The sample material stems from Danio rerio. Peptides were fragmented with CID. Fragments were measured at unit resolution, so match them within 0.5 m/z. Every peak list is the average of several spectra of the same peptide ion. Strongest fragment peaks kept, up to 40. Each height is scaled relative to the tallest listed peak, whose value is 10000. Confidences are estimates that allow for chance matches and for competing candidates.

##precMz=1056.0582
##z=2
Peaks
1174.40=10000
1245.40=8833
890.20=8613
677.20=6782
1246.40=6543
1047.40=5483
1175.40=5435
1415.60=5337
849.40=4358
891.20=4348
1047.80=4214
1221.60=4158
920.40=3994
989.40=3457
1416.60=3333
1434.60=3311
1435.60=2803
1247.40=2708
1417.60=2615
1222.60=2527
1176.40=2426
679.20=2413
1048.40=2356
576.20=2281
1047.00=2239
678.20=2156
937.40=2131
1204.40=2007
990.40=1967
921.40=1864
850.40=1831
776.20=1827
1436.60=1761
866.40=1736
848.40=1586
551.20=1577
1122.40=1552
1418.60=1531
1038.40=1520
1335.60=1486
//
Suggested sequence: AGIVNLQGIAGQVNVTGDEQK (90%)
Mods: none; Elemental formula: C89H151N27O32
Fragment assignments:
- b6-NH3+, 551.20
- y5+, 576.20
- y6+, 677.20
- b7-NH3+, 679.20
- y7+, 776.20
- b9-H2O+, 848.40
- b9-NH3+, 849.40
- b9-NH3+ 13C, 850.40
- b9+, 866.40
- y8+, 890.20
- y8+ 13C, 891.20
- b10-NH3+, 920.40
- b10-NH3+ 13C, 921.40
- b10+, 937.40
- y9+, 989.40
- y9+ 13C, 990.40
- precursor-H2O++, 1047.00
- b12+, 1122.40
- y11+, 1174.40
- y11+ 13C, 1175.40
- b13+, 1221.60
- b13+ 13C, 1222.60
- y12+, 1245.40
- y12+ 13C, 1246.40
- b14+, 1335.60
- y14+, 1415.60
- y14+ 13C, 1416.60
- b15+, 1434.60
- b15+ 13C, 1435.60